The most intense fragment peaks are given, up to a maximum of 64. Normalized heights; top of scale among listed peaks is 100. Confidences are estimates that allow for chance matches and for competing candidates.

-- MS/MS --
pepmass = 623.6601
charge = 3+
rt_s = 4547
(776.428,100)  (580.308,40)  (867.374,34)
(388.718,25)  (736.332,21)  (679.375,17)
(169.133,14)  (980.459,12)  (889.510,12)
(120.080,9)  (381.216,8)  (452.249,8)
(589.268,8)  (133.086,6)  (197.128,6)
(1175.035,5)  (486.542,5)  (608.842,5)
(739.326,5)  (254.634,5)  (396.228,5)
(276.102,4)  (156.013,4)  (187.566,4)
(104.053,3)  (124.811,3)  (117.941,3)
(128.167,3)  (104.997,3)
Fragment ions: 104.053 imm(M); 120.080 imm(F); 169.133 internal PV-CO; 197.128 internal PV; 276.102 internal M[Oxidation]Q; 381.216 y3; 388.718 y8^2; 452.249 y4; 580.308 y6; 589.268 b5; 679.375 y7; 736.332 b6; 776.428 y8; 867.374 b7; 889.510 y9; 980.459 b8
Sequence: LAM[Oxidation]QEFMILPVGAASFK, near certain, 99%
Modified residues: oxidation on M3
Formula: C86H137N19O23S2
Monoisotopic mass: 1867.9576 Da
Precursor mass error: +0.5 ppm
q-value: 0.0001
Neutral mass: 1867.958 Da
Order not fixed by the main ion series: L1-E5, G12-A13, S15-K17

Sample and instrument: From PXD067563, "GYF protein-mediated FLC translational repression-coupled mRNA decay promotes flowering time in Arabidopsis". Organism of origin: Arabidopsis thaliana. Experimental condition: material: seedlings; time: 1 week old; genotype: wild type; treatment: GFP-Trap pull-down; extract: GFP-Trap immunoprecipitate, on-bead digest. The protein sample was treated with trypsin for digestion. Instrument: Orbitrap Eclipse; fragmentation: HCD.